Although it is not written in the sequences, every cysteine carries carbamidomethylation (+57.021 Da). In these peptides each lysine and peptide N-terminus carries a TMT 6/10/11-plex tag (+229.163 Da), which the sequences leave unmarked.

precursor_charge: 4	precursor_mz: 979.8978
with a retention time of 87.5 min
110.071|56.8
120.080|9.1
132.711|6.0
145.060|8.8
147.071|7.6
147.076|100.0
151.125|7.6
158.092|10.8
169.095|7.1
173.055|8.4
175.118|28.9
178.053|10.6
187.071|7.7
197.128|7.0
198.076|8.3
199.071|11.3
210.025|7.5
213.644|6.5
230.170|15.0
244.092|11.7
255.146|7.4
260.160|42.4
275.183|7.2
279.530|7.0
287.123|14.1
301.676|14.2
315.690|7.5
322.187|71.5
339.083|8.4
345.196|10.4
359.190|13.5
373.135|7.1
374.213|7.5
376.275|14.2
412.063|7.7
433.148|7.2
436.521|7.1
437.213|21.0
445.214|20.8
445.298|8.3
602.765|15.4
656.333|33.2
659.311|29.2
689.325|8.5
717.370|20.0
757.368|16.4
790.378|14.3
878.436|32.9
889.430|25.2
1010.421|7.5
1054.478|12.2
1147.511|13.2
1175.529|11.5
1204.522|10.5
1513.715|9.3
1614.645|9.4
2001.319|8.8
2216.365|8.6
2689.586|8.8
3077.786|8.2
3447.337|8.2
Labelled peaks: 147.076 -> y1 +Q, 260.160 -> y2 +L, 301.676 -> b3(2+) +TRD, 717.370 -> b4 +D, 359.190 -> b4(2+), 889.430 -> b6 +GD, 445.214 -> b6(2+), 1147.511 -> b8 +EE, 1204.522 -> b9 +G, 602.765 -> b9(2+), 659.311 -> b10(2+) +L, 1614.645 -> b25(2+), 757.368 -> b5-NH3, 1513.715 -> b12-H3PO4, 145.060 -> int(DG-CO), 173.055 -> int(DG), 187.071 -> int(EG), 244.092 -> int(QD), 110.071 -> Imm-H, 230.170 -> cleaved tag
Putative peptide: TRDDGDEEGLLT[+79.9663]HS[+79.9663]EEELEHSQDTDADDGALQ (0.40) or TRDDGDEEGLLT[+79.9663]HSEEELEHS[+79.9663]QDTDADDGALQ (0.30) or TRDDGDEEGLLT[+79.9663]HSEEELEHSQDT[+79.9663]DADDGALQ (0.15) or none of these (0.15)
The fragments leave the site open.
Protein: RNA-binding protein Raly (RALY, Q9UKM9)
Protein's organism: Homo sapiens
Neutral mass: 3915.562 Da

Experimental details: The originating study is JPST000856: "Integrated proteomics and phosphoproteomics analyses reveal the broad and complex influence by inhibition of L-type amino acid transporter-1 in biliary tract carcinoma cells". Sampled organism(s): Homo sapiens. Recorded for this sample: strain: KKU-213; material: biliary tract cancer cells; extract: whole proteome. Proteins were cut into peptides with trypsin. These spectra were measured on Q Exactive.